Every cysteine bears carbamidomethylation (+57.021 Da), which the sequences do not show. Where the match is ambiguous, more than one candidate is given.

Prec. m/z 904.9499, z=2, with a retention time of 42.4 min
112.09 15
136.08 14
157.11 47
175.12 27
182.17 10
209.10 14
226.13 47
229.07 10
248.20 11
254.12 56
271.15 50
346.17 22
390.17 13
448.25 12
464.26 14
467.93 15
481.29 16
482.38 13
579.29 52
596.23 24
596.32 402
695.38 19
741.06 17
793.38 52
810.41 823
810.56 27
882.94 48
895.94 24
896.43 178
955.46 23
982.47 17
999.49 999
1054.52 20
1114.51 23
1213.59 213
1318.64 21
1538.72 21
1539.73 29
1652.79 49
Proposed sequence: RNPIDVDPFTYQSTR (confidence 99%)
PTMs: none
Formula: C79H121N23O26
Calculated mass: 1807.8853 Da
Explained intensity: 90%
Source protein: Oxidative stress-induced growth inhibitor 1 (OSGIN1, Q9UJX0)
Observed mass: 1807.885 Da
Order not fixed by the main ion series: P3-I4, P8-F9, T10-Y11, Q12-T14
Peak labels:
112.09 15 imm R-NH3
136.08 14 imm Y
157.11 47 y1-H2O
175.12 27 y1
182.17 10 ?
209.10 14 ?
226.13 47 ?
229.07 10 ?
248.20 11 ?
254.12 56 b2-NH3
271.15 50 b2
346.17 22 y3-NH3
390.17 13 ?
448.25 12 ?
464.26 14 b4-NH3
467.93 15 ?
481.29 16 b4
482.38 13 ?
579.29 52 b5-NH3
596.23 24 ?
596.32 402 b5
695.38 19 b6
741.06 17 ?
793.38 52 b7-NH3
810.41 823 b7
810.56 27 ?
882.94 48 ?
895.94 24 parent-H2O^2
896.43 178 parent-NH3^2
955.46 23 ?
982.47 17 y8-NH3
999.49 999 y8
1054.52 20 b9
1114.51 23 y9
1213.59 213 y10
1318.64 21 b11
1538.72 21 ?
1539.73 29 ?
1652.79 49 y14

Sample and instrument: The sample originates from Homo sapiens. The digesting enzyme was trypsin. The fragments were produced by HCD.